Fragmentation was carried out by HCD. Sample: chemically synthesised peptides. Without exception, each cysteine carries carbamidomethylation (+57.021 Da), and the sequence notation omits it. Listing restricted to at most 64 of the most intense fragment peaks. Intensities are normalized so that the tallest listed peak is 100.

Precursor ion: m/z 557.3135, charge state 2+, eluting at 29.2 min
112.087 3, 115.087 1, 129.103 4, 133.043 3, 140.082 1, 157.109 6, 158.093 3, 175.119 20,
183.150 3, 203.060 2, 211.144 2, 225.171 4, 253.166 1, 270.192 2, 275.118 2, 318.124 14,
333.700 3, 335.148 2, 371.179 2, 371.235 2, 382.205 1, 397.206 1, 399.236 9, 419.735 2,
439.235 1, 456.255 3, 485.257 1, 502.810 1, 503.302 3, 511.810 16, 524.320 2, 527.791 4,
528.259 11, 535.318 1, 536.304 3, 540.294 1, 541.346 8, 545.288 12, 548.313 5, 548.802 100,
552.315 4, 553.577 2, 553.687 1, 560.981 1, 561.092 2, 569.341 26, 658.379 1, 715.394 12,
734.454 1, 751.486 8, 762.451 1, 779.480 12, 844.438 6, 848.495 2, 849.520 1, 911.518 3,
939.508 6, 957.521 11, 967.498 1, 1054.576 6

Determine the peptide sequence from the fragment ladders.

The uncharged mass of the precursor at m/z 557.3135 (2+) is 1112.612 Da.

y series from the C-terminal end, starting value H2O + H+ (19.018):
y1 175.119: +156.101 = R
y2 335.148: +160.029 = C(+57.02)
y4 545.288: +210.140 = possibly L/I + P (order not shown)
y5 658.379: +113.091 = L/I
y6 715.394: +57.015 = G
y7 844.438: +129.044 = E
y8 957.521: +113.083 = L/I
From: last y ion; to: whole peptide (MH+); difference: 156.10 = R

b series, N-terminal end first, starting from the mass of a proton (1.007):
b2 270.192: +269.185 = possibly L/I + R (order not shown)
b3 399.236: +129.044 = E
b4 456.255: +57.019 = G
b5 569.341: +113.086 = L/I
b7 779.480: +210.139 = possibly L/I + P (order not shown)
b8 939.508: +160.028 = C(+57.02)
The whole peptide (MH+ - H2O) lies 156.10 above the last b ion, matching R

The steps fix RLEGL[gap 210.139]CR, where a mass stands for residues that they leave open. L = Leu or Ile.

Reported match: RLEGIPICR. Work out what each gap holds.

The gap of 210.139 is PI, calculated 210.137.
Total: 1112.612 Da calculated, 1112.612 Da from the precursor.

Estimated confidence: 0.99
Annotated peaks:
imm. R-NH3	112.087
imm. C(cam)	133.043
y1-H2O	157.109
y1-NH3	158.093
y1	175.119
internal IP-CO	183.150
internal IP	211.144
b2-NH3	253.166
b2	270.192
y2-NH3	318.124
b6++	333.700
y2	335.148
b3-NH3	382.205
internal EGIP	397.206
b3	399.236
b4-NH3	439.235
b4	456.255
y4-NH3	528.259
a5	541.346
y4	545.288
p-H2O++	548.313
p-NH3++	548.802
b5-NH3	552.315
b5	569.341
y5	658.379
y6	715.394
a7	751.486
b7-NH3	762.451
b7	779.480
y7	844.438
a8	911.518
b8	939.508
y8	957.521